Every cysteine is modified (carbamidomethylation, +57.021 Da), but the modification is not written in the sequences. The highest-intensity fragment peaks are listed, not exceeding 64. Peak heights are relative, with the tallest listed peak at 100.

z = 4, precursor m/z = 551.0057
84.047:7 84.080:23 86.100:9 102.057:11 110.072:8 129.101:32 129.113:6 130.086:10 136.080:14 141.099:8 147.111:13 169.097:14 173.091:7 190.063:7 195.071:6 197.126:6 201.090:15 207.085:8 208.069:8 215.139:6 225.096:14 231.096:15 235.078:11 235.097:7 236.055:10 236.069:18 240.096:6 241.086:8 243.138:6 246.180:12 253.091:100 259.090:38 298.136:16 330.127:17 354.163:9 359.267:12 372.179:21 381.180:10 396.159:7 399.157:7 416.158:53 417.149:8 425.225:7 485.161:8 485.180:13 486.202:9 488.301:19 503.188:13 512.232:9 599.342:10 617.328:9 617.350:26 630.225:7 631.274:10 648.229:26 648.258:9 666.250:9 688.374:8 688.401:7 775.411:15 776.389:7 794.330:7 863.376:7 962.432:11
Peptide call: DHYSYKPAETSM(+15.99)SAEELVK (confident)
PTMs: oxidation on M12; Elemental formula: C95H145N23O35S; Mass error: -2.6 ppm; Matched intensity: 61%; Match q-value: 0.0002; Protein: Uncharacterized protein YjoA (yjoA, O34334); Protein's organism: Bacillus subtilis; Precursor neutral mass: 2199.994 Da
Explained peaks:
mz,ion
84.080,imm K-NH3
110.072,imm H
129.101,y1-H2O
130.086,y1-NH3
147.111,y1
169.097,int(PA)
225.096,a2
231.096,int(ET)
235.078,b2-H2O
246.180,y2
253.091,b2
259.090,int(EE)
330.127,int(AEE)
359.267,y3
416.158,b3
485.180,b4-H2O
488.301,y4
503.188,b4
599.342,y5-H2O
617.350,y5
631.274,b11-H2O++
648.229,b5-H2O
666.250,b5
688.401,y6
775.411,y7
962.432,b8

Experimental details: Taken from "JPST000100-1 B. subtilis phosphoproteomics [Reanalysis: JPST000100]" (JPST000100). The sample originates from Bacillus subtilis. The proteins had been digested by trypsin. These spectra were measured on TripleTOF 5600.